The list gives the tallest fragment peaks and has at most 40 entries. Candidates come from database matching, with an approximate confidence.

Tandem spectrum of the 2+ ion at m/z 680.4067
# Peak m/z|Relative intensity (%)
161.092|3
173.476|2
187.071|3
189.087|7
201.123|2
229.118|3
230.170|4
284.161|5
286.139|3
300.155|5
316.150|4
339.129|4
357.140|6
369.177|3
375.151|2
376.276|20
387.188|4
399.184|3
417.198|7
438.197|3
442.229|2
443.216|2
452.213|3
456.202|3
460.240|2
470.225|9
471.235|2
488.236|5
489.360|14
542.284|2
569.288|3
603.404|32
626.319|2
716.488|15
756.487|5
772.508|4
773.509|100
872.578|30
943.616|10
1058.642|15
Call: TSIDAVGLNLK(+229.16) [0.99]
Elemental formula: C57[13C]4H107N14[15N]O19; Calculated mass: 1358.7972 Da; Explained intensity: 89%; Bond coverage: 9 of 10; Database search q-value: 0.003; Protein match: Vegetative cell wall protein gp1 (GP1, Q9FPQ6); Residues: 545-555; Species: Chlamydomonas reinhardtii; Observed mass: 1358.799 Da; Order taken from the database: T1-S2
Fragment matches: 161.092 a2; 187.071 int DA; 189.087 b2; 201.123 int SI; 229.118 int ID; 230.170 intact tag; 284.161 b3-H2O; 286.139 int DAV; 300.155 int IDA; 316.150 int SID; 376.276 y1; 387.188 int SIDA; 399.184 b4-H2O; 417.198 b4; 460.240 a5; 470.225 b5-H2O; 488.236 b5; 489.360 y2; 569.288 b6-H2O; 603.404 y3; 626.319 b7-H2O; 716.488 y4; 756.487 y5-NH3; 773.509 y5; 872.578 y6; 943.616 y7; 1058.642 y8

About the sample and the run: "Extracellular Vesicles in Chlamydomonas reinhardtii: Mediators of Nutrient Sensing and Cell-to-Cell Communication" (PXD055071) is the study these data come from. The sample material stems from Chlamydomonas reinhardtii. Sample conditions: material: extracellular vesicles from culture medium. Enzymatic digestion was performed using trypsin. MS instrument: Orbitrap Fusion | fragmentation: HCD.